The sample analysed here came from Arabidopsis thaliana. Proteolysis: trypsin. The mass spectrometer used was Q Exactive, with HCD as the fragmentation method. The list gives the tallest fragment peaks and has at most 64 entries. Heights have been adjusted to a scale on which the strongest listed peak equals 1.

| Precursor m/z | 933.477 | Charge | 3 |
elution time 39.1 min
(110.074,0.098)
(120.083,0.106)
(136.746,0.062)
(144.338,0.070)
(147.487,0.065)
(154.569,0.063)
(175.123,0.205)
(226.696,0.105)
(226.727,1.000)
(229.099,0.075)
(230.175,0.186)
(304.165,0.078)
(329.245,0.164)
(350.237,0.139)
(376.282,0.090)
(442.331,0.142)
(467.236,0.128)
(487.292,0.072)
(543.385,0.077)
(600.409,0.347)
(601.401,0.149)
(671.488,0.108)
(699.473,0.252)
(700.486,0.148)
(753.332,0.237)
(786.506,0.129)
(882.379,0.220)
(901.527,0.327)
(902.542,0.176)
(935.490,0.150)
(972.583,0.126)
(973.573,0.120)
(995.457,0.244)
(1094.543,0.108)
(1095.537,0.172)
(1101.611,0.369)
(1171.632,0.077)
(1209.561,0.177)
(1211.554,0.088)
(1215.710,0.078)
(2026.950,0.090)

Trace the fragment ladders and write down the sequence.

Precursor record: m/z 933.477 | charge 3+ | neutral mass 2797.409 Da.

y series, read from the C-terminus, beginning at water plus a proton (19.018):
y1 175.123: +156.105 = R
y2 304.165: +129.042 = E
y3 467.236: +163.071 = Y
y(n) 753.332: +286.096 = a gap, not read here
y(n) 882.379: +129.047 = E
y(n) 995.457: +113.078 = L/I
y(n) 1094.543: +99.086 = V
y(n) 1209.561: +115.018 = D
Last y ion to whole peptide (MH+): 1588.86 = a gap, not read here

b series read N-terminus first; origin at a proton (1.007):
b1 329.245: +328.238 = V with the terminal +229.16
b2 442.331: +113.086 = L/I
b3 543.385: +101.054 = T
b4 600.409: +57.024 = G
b5 699.473: +99.064 = V
b6 786.506: +87.033 = S
b7 901.527: +115.021 = D
b8 972.583: +71.056 = A
b9 1101.611: +129.028 = E

Given the precursor mass, the b ion at 1101.611 and the y ion at 1209.561 break bonds that are 488.25 apart: a gap, not read here

Partial sequence: [TMT6plex]-VLTGVSDAE{488.25}DVLE{286.096}YER. I and L are not distinguished.

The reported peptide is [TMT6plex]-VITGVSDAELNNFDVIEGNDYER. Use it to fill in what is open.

LNNF accounts for the 488.25 gap (calc. 488.238).
GND accounts for the 286.096 gap (calc. 286.091).
Peptide mass: 2797.361 Da (calculated).

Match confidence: very strong
Peak labels: 120.083 imm. F, 175.123 y1, 229.099 internal NN, 230.175 whole tag, 304.165 y2, 329.245 b1, 442.331 b2, 467.236 y3, 543.385 b3, 600.409 b4, 601.401 b4 M+1, 671.488 a5, 699.473 b5, 700.486 b5 M+1, 753.332 y6, 786.506 b6, 882.379 y7, 901.527 b7, 902.542 b7 M+1, 972.583 b8, 973.573 b8 M+1, 995.457 y8, 1094.543 y9, 1101.611 b9, 1209.561 y10